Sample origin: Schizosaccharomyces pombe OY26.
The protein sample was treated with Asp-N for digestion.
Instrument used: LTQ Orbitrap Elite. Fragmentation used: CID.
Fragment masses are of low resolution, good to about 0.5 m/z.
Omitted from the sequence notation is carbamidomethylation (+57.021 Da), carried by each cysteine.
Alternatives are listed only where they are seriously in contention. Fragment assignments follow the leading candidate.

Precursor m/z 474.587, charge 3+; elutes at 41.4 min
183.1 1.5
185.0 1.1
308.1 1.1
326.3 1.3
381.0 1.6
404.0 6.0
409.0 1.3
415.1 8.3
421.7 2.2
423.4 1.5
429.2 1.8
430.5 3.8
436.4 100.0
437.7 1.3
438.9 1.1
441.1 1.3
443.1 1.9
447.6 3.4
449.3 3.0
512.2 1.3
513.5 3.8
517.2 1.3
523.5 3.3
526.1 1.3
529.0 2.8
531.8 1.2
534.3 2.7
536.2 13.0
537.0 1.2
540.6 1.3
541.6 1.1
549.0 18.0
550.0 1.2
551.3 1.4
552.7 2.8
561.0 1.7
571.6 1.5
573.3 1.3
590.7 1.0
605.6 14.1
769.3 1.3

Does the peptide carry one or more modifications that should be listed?
Yes, the peptide bears oxidation on M12.

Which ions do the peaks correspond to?
- 404.0: y(10)^3
- 436.4: b(8)^2 or y(11)^3
- 449.3: y(7)^2
- 513.5: y(8)^2
- 534.3: y(4)-NH3
- 549.0: y(9)^2
- 605.6: y(10)^2

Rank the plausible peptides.
1. DPLAKKAFQKEM[+15.9949] (very high)

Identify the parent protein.
Probable UTP--glucose-1-phosphate uridylyltransferase (fyu1, P78811), residues 46 to 57.

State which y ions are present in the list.
y7, y8, y9 and y10.